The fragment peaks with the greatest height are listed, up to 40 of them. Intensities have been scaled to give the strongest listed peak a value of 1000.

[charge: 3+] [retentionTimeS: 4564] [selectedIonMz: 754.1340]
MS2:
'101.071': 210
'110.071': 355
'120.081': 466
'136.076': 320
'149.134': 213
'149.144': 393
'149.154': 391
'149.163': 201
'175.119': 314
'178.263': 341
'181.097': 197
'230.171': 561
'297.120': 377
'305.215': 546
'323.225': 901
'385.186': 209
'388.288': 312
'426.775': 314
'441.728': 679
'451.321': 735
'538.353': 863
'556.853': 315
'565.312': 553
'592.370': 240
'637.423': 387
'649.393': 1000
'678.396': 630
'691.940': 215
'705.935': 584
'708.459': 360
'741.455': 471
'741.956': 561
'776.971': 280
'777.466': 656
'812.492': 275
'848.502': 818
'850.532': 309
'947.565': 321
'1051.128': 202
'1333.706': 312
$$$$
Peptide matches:
  (tmtpro)-K(tmtpro)DFLAGGIAAAVSK(tmtpro) (0.99)
Formula: C85[13C]21H177N19[15N]6O27
Monoisotopic mass: 2259.3772 Da
Precursor error: +1.3 ppm
Bonds covered: 10 of 13
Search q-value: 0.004
Protein's organism: Mus musculus
Neutral mass: 2259.380 Da
Peptide ends: one end was not made by the enzyme
Residues the ladder does not order: K1-D2, F3-L4
Peak labels: y1 at 451.321, y2 at 538.353, y3 at 637.423, y4 at 708.459, y6 at 850.532, b2++ at 426.775, b4++ at 556.853, b5++ at 592.370, b7++ at 649.393, b8++ at 705.935, b9++ at 741.455, b10++ at 776.971, b11++ at 812.492, immonium F at 120.081, whole tag at 305.215, b9++ isotope at 741.956

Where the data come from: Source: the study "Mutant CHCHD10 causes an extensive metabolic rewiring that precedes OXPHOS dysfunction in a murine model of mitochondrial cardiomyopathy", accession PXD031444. Biological source: Mus musculus. Sample details: material: heart. The proteins were cleaved with trypsin. The fragmentation method was HCD, and the measurements were made on Orbitrap Fusion Lumos.